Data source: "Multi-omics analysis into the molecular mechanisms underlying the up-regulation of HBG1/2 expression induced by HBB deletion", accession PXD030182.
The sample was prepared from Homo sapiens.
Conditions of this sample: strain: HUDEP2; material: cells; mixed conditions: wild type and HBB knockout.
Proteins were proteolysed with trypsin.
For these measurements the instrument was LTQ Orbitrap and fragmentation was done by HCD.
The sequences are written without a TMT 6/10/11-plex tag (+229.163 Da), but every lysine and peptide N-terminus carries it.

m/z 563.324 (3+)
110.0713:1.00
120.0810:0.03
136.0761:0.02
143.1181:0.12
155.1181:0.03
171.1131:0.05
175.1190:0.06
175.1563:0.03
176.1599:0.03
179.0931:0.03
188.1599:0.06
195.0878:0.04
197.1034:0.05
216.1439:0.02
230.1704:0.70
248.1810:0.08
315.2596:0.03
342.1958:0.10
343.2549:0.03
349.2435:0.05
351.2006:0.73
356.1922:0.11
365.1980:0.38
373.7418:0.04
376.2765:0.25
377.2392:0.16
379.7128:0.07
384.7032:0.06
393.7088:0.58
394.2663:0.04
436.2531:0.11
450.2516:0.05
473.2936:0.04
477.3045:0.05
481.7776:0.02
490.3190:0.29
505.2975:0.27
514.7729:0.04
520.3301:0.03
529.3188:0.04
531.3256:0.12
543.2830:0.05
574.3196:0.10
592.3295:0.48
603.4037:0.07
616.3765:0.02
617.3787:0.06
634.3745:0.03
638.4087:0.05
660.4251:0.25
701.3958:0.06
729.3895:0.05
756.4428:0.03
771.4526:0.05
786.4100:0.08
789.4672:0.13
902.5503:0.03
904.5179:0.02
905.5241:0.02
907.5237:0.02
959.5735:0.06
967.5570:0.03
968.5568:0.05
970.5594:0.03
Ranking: {"FQSHGLEGLNK": "very high"}
Calculated mass: 1686.9459 Da; Taxon: Homo sapiens
Fragment assignments: 110.0713 (Imm-H), 230.1704 (whole tag), 393.7088 (b5^2), 592.3295 (b3), 365.1980 (b4^2), 490.3190 (y2), 505.2975 (b2), 660.4251 (y4), 376.2765 (y1), 377.2392 (b1), 789.4672 (y5), 143.1181 (int GL-CO), 356.1922 (b4-H2O^2), 574.3196 (b3-H2O), 786.4100 (b5), 603.4037 (y3), 959.5735 (y7), 384.7032 (b5-H2O^2), 701.3958 (a4), 771.4526 (y5-H2O), 450.2516 (b6^2), 171.1131 (int GL), 477.3045 (a2), 729.3895 (b4), 349.2435 (a1), 543.2830 (b8^2), 514.7729 (b7^2), 473.2936 (y2-NH3), 195.0878 (int HG), 120.0810 (Imm-F), 902.5503 (y6)